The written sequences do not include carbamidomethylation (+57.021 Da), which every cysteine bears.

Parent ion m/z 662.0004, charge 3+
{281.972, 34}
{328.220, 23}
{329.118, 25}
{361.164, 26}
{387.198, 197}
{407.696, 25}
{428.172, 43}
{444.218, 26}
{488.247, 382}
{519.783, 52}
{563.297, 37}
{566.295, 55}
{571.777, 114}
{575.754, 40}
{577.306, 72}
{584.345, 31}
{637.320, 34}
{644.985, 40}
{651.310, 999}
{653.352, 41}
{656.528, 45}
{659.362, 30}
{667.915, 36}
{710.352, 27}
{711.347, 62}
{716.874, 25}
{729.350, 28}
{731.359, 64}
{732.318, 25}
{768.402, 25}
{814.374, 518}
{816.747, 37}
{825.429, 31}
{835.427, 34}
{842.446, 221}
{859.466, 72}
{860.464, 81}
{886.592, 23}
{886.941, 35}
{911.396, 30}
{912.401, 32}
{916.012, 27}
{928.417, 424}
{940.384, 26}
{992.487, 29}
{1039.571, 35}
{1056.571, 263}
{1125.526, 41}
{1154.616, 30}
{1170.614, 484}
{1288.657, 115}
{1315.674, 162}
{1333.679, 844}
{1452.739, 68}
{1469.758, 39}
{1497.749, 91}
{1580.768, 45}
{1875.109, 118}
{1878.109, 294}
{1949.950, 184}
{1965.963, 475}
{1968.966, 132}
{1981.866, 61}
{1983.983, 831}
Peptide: EVLHSYLK(hib)NYYTPDR (confidence 90%)
Elemental formula: C91H134N22O28; Theoretical neutral mass: 1982.9738 Da; Mass error: +2.8 ppm; Share of listed intensity explained: 67%; Cleavages seen: 8 of 14; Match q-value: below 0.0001; From protein: Mitochondrial-processing peptidase subunit alpha (Pmpca, Q9DC61); Residues: 235-249; Organism: Mus musculus; Precursor neutral mass: 1982.979 Da; Order taken from the database: E1-S5, P13-R15
Fragment annotation:
387.198 y3
488.247 y4
519.783 b8-H2O++
566.295 b5
571.777 y8++
651.310 y5
711.347 b6-H2O
729.350 b6
814.374 y6
842.446 b7
911.396 y7-NH3
912.401 y7-NH3 M+1
928.417 y7
1056.571 b8
1125.526 y8-NH3
1170.614 b9
1315.674 b10-H2O
1333.679 b10
1580.768 b12-NH3
1983.983 parent

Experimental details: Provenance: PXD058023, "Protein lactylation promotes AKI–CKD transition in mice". Organism: Mus musculus. The proteins were cleaved with trypsin. Instrument = timsTOF Pro. Charge deconvolution was applied to those fragments whose charge was readable.